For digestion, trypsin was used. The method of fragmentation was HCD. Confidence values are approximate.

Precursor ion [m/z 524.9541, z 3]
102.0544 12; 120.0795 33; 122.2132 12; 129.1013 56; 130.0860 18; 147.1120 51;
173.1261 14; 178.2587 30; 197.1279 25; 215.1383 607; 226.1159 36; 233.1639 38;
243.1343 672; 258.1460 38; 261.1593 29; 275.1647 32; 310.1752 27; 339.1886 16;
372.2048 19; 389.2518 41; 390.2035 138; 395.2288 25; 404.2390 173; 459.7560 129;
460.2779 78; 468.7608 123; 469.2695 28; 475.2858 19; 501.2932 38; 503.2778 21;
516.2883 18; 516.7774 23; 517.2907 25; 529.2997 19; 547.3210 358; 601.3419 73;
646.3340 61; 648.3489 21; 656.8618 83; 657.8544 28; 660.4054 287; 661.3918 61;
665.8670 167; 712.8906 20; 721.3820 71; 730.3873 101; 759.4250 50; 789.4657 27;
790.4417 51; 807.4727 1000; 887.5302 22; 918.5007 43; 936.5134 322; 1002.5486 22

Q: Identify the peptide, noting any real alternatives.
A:
1) LEESLNKLELEQK | high, 99%

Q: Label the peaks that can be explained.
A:
y(1)	147.1120
y(4)	517.2907
y(5)	646.3340
y(6)	759.4250
y(7)	887.5302
y(8)++	501.2932
y(10)++	601.3419
y(11)++	665.8670
y(12)++	730.3873
b(2)	243.1343
y(1)-H2O	129.1013
y(1)-NH3	130.0860
y(2)-NH3	258.1460
y(11)-H2O++	656.8618
y(12)-H2O++	721.3820
a(2)	215.1383
immonium E	102.0544

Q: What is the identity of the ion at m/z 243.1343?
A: The signal at m/z 243.1343 corresponds to b(2), namely the first 2 residues (LE), charge 1+.

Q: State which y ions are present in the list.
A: y1, y4, y5, y6, y7, y8, y10, y11 and y12.